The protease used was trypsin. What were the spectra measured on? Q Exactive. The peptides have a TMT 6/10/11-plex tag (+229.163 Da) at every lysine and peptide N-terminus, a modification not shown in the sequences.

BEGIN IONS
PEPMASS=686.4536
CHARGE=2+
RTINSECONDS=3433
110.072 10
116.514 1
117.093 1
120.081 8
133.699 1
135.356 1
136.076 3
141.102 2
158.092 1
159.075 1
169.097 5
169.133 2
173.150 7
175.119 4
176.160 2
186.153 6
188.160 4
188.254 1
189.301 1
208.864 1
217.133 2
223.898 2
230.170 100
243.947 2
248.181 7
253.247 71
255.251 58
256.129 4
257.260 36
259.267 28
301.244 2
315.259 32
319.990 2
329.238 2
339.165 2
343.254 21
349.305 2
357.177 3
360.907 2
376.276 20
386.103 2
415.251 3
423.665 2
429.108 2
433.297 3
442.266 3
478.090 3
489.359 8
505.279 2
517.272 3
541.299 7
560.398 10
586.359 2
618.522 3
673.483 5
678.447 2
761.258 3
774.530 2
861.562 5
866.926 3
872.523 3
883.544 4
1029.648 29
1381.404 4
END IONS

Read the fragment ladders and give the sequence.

The 2+ precursor ion, m/z 686.4536, has neutral mass 1370.893 Da.

y series, read from the C-terminus, beginning at water plus a proton (19.018):
y1 376.276: +357.258 = K(+229.16)
y2 489.359: +113.083 = L/I
y3 560.398: +71.039 = A
y4 673.483: +113.085 = L/I
y5 774.530: +101.047 = T
y6 861.562: +87.032 = S
y8 1029.648: +168.086 = possibly A + P (order not shown)
Delta (MH+ - last y): 342.25 = L/I with the terminal +229.16

Here is the b series, read from the N-terminus and starting from a proton (1.007):
b1 343.254: +342.247 = L/I with the terminal +229.16
b? 883.544: +540.290 = a gap of unknown composition
How far from the last b ion to MH+ minus water? 470.35 = possibly K(+229.16) + L/I (order not shown)

That gives L[168.086 Da]STLALK; these steps do not settle the rest. Mass does not tell L from I, so L stands for either.

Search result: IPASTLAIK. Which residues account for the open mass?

168.086 Da is PA, whose residues add up to 168.090.
Its calculated mass is 1370.890 Da, and the precursor gives 1370.893.

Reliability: 99%
Ions assigned: 230.170 is whole tag, 256.129 is internal PAS, 315.259 is a1+, 343.254 is b1+, 357.177 is internal PAST, 376.276 is y1+, 489.359 is y2+, 541.299 is internal PASTLA, 560.398 is y3+, 673.483 is y4+, 774.530 is y5+, 861.562 is y6+, 883.544 is b7+, 1029.648 is y8+